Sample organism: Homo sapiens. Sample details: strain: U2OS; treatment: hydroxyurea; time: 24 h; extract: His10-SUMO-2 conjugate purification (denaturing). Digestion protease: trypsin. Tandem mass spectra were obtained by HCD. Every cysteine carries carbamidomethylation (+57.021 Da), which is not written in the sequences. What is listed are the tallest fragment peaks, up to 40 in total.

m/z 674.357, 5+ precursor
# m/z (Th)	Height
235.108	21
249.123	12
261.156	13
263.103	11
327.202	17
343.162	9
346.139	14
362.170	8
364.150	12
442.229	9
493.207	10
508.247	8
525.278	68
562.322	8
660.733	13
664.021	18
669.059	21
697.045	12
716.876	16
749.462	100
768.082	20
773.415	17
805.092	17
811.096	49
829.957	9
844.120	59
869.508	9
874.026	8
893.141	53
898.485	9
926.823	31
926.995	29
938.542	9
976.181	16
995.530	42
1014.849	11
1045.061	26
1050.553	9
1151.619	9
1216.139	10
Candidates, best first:
1) NLVDFTFVENVVHGHILAAEQLSRDSTLGGK as its M+1 isotope (prob. 90%)
Molecular formula: C149H236N42O47; Explained intensity: 65%; Backbone bonds with an ion: 16 of 30; Protein's organism: Homo sapiens; Observed mass: 3366.749 Da (M+1 peak); Residues whose order the peaks leave open: N1-V3, N10-V11, A18-D25, S26-L28, G29-K31
Assigned peaks: y3 = 261.16, y6 = 562.32, y14++ = 716.88, y15++ = 773.42, y16++ = 829.96, y17++ = 898.49, y18++ = 927.00, y19++ = 995.53, y19+++ = 664.02, y20++ = 1045.06, y20+++ = 697.05, y22++ = 1151.62, y22+++ = 768.08, y23++ = 1216.14, y23+++ = 811.10, y24+++ = 844.12, y25+++ = 893.14, y26+++ = 926.82, b3 = 327.20, b4 = 442.23, internal DF-CO = 235.11, internal FT = 249.12, internal DF = 263.10, internal VEN = 343.16, internal DFT-H2O = 346.14, internal VDF = 362.17, internal DFT = 364.15